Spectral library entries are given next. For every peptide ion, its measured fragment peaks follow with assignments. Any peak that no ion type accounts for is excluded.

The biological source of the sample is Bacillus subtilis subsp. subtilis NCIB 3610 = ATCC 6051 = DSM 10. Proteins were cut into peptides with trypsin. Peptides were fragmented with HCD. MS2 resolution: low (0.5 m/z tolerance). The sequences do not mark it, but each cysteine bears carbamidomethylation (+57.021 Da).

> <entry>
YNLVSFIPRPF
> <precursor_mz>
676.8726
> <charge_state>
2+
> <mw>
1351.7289
No.  ProductMz  int %  ion
1  261.1  25  b2-NH3
2  263.1  11  y2
3  278.1  97  b2
4  363.1  5  a3
5  374.1  11  b3-NH3
6  391.1  49  b3
7  392.1  8  b3 isotope
8  419.1  7  y3
9  462.1  7  a4
10  499.2  6  y4-NH3
11  516.2  35  y4
12  517.1  11  y4 isotope
13  560.3  6  b5-NH3
14  629.3  16  y5
15  776.3  16  y6
16  777.4  7  y6 isotope
17  863.4  100  y7
18  864.4  31  y7 isotope
19  934.4  5  b8
20  962.4  47  y8
21  963.5  17  y8 isotope
22  1075.6  19  y9
23  1076.8  9  y9 isotope
Certainty: near certain, 99%

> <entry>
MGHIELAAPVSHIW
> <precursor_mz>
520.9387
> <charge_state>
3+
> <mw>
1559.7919
No.  ProductMz  int %  ion
1  205.0  28  y1
2  318.2  20  y2
3  326.0  42  b3
4  369.7  100  y6++
5  376.6  18  b7++
6  405.3  16  y7++
7  439.1  22  b4
8  542.2  23  y4
9  568.2  45  b5
10  569.2  20  b5 isotope
11  641.2  22  y5
12  681.3  44  b6
13  682.2  22  b6 isotope
14  738.2  64  y6
15  752.3  61  b7
Certainty: near certain, 99%

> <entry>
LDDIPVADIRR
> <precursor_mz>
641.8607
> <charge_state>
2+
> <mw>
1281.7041
No.  ProductMz  int %  ion
1  201.1  21  a2
2  229.1  22  b2
3  316.0  9  a3 or y5++
4  326.1  5  b3-H2O
5  331.1  5  y2
6  344.1  81  b3
7  413.9  100  y7++
8  427.2  9  y3-NH3
9  429.2  15  a4
10  444.3  23  y3
11  445.2  5  y3 isotope
12  457.1  5  b4
13  470.4  98  y8++
14  527.9  44  y9++
15  559.4  7  y4
16  585.3  9  y10++
17  613.2  9  y5-NH3
18  630.3  10  y5
19  633.0  13  precursor-H2O++
20  729.3  5  y6
21  826.3  33  y7
22  827.5  15  y7 isotope
Certainty: near certain, 99%

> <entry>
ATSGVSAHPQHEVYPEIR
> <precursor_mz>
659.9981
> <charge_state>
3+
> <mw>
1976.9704
No.  ProductMz  int %  ion
1  209.1  7  y3++
2  242.1  16  b3-H2O
3  257.9  11  y4++
4  288.2  72  y2
5  299.2  17  b4-H2O
6  317.1  12  b4
7  388.2  7  a5
8  497.2  11  y4-NH3
9  514.2  50  y4
10  521.7  45  y13+++ or y8++
11  528.2  8  b11-H2O++
12  634.5  47  y10++
13  636.3  7  y17+++
14  642.4  11  b13-H2O++
15  677.3  36  y5
16  678.4  8  y5 isotope
17  703.0  24  y11++
18  776.6  42  y6
19  782.1  80  y13++
20  831.2  11  y14++
21  860.0  44  y15++
22  903.6  100  y16++
23  905.3  31  y7
24  906.4  10  y7 isotope
25  954.1  7  y17++
26  1042.5  27  y8
27  1170.5  8  y9
Certainty: near certain, 99%